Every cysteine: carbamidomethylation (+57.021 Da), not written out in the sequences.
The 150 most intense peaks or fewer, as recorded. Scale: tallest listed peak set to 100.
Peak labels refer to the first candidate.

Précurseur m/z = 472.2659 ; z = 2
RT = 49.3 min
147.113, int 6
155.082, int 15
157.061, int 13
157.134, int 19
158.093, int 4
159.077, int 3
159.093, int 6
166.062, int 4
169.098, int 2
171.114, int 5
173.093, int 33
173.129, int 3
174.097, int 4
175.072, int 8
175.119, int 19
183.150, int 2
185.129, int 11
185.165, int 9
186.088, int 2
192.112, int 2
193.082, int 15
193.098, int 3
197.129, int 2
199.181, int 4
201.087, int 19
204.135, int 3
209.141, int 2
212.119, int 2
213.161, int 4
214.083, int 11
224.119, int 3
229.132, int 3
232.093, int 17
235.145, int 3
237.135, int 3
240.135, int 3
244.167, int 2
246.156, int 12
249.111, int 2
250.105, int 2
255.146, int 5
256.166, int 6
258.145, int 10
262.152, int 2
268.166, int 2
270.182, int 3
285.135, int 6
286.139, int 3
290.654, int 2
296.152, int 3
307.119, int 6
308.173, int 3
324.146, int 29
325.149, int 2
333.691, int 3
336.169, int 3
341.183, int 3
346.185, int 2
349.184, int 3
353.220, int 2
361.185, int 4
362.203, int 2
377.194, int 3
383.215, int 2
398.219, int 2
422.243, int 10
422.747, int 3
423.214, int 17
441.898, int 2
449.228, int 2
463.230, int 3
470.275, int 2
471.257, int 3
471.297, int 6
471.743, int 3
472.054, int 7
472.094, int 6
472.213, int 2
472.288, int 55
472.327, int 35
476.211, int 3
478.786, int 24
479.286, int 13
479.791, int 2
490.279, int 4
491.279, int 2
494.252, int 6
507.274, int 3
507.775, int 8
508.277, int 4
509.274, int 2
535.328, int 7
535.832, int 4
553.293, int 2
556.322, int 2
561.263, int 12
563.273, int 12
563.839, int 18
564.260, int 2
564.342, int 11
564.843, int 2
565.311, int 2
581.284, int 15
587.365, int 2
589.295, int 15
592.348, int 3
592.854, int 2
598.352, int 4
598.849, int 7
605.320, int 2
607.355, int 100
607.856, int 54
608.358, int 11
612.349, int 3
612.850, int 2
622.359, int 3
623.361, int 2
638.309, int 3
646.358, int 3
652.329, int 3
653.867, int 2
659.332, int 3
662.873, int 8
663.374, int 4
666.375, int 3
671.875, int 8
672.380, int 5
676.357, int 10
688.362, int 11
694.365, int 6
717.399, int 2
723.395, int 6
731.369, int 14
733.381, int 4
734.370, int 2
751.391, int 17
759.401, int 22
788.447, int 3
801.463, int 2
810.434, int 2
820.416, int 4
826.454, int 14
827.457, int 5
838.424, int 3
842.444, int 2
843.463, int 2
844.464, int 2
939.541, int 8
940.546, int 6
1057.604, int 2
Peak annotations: [(175.119, "y1 +R"), (246.156, "y2 +A"), (361.185, "y3 +D"), (476.211, "y4 +D"), (589.295, "y5 +L"), (688.362, "y6 +V"), (759.401, "y7 +A"), (185.129, "b2 +AL"), (256.166, "b3 +A"), (158.093, "y1-NH3"), (229.132, "y2-NH3"), (336.169, "y6-NH3²⁺"), (157.134, "a2")]
Peptide call: ALAVLDDAR
Chance of being right: 99%
Monoisotopic mass: 942.5134 Da
Explained intensity: 12%
Backbone bonds with an ion: 7 of 8
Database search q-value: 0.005
Protein match: Photolyase/cryptochrome alpha/beta domain-containing protein (CHLRE_13g586350v5, A0A2K3D0R8)
Species: Chlamydomonas reinhardtii
Order not shown by the fragments: A1-L2

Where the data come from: Organism: Chlamydomonas reinhardtii. The protein sample was treated with trypsin for digestion. Spectra from Orbitrap Exploris 480.